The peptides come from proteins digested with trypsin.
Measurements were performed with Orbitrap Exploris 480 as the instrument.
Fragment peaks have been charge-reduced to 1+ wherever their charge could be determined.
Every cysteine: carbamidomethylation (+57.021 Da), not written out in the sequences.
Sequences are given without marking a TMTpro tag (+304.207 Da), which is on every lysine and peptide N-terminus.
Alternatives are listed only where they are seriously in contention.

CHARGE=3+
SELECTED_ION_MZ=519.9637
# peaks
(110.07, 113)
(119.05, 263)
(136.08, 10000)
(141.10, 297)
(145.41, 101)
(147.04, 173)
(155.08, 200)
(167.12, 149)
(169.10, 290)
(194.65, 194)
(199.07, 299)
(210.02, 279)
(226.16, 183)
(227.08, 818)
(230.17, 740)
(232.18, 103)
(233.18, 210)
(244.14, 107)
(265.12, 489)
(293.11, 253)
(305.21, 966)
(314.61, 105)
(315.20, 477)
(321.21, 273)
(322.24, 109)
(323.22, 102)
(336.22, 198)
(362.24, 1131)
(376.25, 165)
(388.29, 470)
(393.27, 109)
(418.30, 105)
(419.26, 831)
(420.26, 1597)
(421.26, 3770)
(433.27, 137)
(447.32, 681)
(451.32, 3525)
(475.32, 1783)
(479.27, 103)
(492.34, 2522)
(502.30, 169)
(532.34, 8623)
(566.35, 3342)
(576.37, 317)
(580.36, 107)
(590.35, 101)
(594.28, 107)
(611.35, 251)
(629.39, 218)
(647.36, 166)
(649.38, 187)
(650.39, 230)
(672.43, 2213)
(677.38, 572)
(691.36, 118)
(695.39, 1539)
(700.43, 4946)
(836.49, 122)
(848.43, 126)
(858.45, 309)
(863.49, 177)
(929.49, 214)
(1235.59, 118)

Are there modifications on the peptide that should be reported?
Modifications to report: none.

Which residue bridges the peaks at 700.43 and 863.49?
The gap is 163.06, which matches tyrosine (Y), residue mass 163.06.

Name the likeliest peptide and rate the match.
GIGPAYEDK
Certainty: confident, 99%

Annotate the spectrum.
{"136.08": "imm. Y", "141.10": "int PA-CO", "155.08": "int GP", "169.10": "int PA", "226.16": "y1++", "265.12": "int YE-CO", "293.11": "int YE", "305.21": "whole tag", "362.24": "b1", "447.32": "a2", "451.32": "y1", "475.32": "b2", "532.34": "b3", "566.35": "y2", "629.39": "b4", "672.43": "a5", "677.38": "y3-H2O", "695.39": "y3", "700.43": "b5", "858.45": "y4", "863.49": "b6", "929.49": "y5"}

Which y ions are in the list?
y1, y2, y3, y4 and y5.

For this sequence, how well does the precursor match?
From the calculated m/z, 519.9638, an error of -0.2 ppm follows.